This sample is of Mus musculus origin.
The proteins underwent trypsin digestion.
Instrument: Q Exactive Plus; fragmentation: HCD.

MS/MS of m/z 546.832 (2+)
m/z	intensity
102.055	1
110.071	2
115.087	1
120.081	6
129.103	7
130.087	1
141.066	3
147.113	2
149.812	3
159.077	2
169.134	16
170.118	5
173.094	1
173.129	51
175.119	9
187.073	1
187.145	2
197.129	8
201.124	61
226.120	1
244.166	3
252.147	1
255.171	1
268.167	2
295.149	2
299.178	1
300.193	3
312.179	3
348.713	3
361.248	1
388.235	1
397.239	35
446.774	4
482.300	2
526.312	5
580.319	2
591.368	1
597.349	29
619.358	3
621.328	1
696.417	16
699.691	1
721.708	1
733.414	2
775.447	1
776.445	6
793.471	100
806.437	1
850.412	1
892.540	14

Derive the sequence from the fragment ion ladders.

With m/z 546.832 and charge 2+, the precursor has a neutral mass of 1091.649 Da.

Starting from water plus a proton (19.018), the y series reads from the C-terminus:
y1 175.119: +156.101 = R
y2 312.179: +137.060 = H
y? 526.312: +214.133 = possibly L/I + T (order not shown)
y? 597.349: +71.037 = A
y? 696.417: +99.068 = V
y? 793.471: +97.054 = P
y? 892.540: +99.069 = V
Subtract the last y ion from the whole peptide (MH+): 200.12 = possibly L/I + S, or T + V (order not shown)

b ions in order from the N-terminus, measured from a proton (1.007):
b2 201.124: +200.117 = possibly L/I + S, or T + V (order not shown)
b3 300.193: +99.069 = V

Combined: [200.117 Da]VPVA[214.133 Da]HR. These steps give only the mass of each gap.

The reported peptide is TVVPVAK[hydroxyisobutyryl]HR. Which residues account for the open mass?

The gap of 200.117 is TV, calculated 200.116.
The gap of 214.133 is K[hydroxyisobutyryl], calculated 214.132.
The whole peptide comes to 1091.645 Da, against 1091.649 measured.

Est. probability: 90%
Fragment ions:
m/z 110.071: immonium H
m/z 169.134: internal VP-CO
m/z 173.129: a2
m/z 175.119: y1
m/z 197.129: internal VP
m/z 201.124: b2
m/z 268.167: internal PVA
m/z 295.149: y2-NH3
m/z 299.178: y4²⁺
m/z 300.193: b3
m/z 312.179: y2
m/z 348.713: y5²⁺
m/z 446.774: y7²⁺
m/z 482.300: internal PVAK[hydroxyisobutyryl]
m/z 526.312: y3
m/z 580.319: y4-NH3
m/z 597.349: y4
m/z 619.358: internal PVAK[hydroxyisobutyryl]H
m/z 696.417: y5
m/z 776.445: y6-NH3
m/z 793.471: y6
m/z 892.540: y7